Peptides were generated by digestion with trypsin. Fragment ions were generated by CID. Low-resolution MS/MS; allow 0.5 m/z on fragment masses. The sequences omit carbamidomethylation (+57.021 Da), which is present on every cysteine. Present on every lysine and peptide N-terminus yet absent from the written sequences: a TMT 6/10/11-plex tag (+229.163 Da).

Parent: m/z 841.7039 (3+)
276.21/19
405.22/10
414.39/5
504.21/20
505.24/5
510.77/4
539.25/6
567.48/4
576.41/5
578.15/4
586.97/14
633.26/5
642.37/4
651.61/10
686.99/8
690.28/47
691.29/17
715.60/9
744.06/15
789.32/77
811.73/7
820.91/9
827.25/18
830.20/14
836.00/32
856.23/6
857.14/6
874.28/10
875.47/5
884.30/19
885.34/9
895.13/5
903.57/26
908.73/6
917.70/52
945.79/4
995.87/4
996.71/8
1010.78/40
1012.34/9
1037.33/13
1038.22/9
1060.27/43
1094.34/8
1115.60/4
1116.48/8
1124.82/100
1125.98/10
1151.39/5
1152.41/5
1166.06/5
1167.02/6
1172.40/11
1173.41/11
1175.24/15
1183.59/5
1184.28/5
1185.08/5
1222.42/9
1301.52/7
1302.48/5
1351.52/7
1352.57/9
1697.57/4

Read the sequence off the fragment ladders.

Precursor record: m/z 841.7039 | charge 3+ | neutral mass 2522.090 Da.

y ladder, starting at 19.018 for water plus a proton, read from the C-terminus:
y2 276.21: +257.19 = perhaps A + W, or C(+57.02) + P, or E + Q, or R + T (order unknown)
y3 405.22: +129.01 = E
y4 504.21: +98.99 = V
y5 690.28: +186.07 = W
y6 827.25: +136.97 = H
y7 884.30: +57.05 = G
y8 1012.34: +128.04 = Q
y9 1172.40: +160.06 = C(+57.02)
y10 1301.52: +129.12 = E
The last y ion falls 1221.58 short of MH+, which corresponds to an unresolved gap

b series, reading in from the N-terminus, initial value a proton (1.007):
b 633.26: +632.25 = an unresolved gap
b 874.28: +241.02 = perhaps L/I + Q (order unknown)
b 1037.33: +163.05 = Y
b 1094.34: +57.01 = G
b 1151.39: +57.05 = G
b 1222.42: +71.03 = A
b 1351.52: +129.10 = E

So far the sequence reads (632.25 Da)(241.02 Da)YGGAECQGHWVE(257.19 Da), with masses in place of the unread parts.

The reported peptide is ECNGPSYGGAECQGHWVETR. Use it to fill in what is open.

632.25: [+229.1629]-EC[+57.0215]N, 632.279 by calculation
241.02: GPS, 241.106 by calculation
257.19: TR, 257.149 by calculation
Total: 2522.091 Da calculated, 2522.090 Da from the precursor.

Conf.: confident
Peak labels: 276.21 y(2), 405.22 y(3), 504.21 y(4), 505.24 y(4) 13C, 586.97 y(9)^2+, 633.26 b(3), 642.37 y(10)-H2O^2+, 651.61 y(10)^2+, 686.99 y(11)^2+, 690.28 y(5), 691.29 y(5) 13C, 715.60 y(12)^2+, 744.06 y(13)^2+, 827.25 y(6), 836.00 p-H2O^3+, 856.23 b(6)-H2O, 874.28 b(6), 875.47 b(6) 13C, 884.30 y(7), 885.34 y(7) 13C, 917.70 y(16)^2+ or b(15)^2+, 945.79 y(17)^2+, 1010.78 b(16)^2+, 1012.34 y(8), 1037.33 b(7), 1038.22 b(7) 13C, 1060.27 b(17)^2+, 1094.34 b(8), 1124.82 b(18)^2+, 1151.39 b(9), 1152.41 b(9) 13C, 1166.06 b(19)-H2O^2+, 1172.40 y(9), 1175.24 b(19)^2+, 1222.42 b(10), 1301.52 y(10), 1302.48 y(10) 13C, 1351.52 b(11)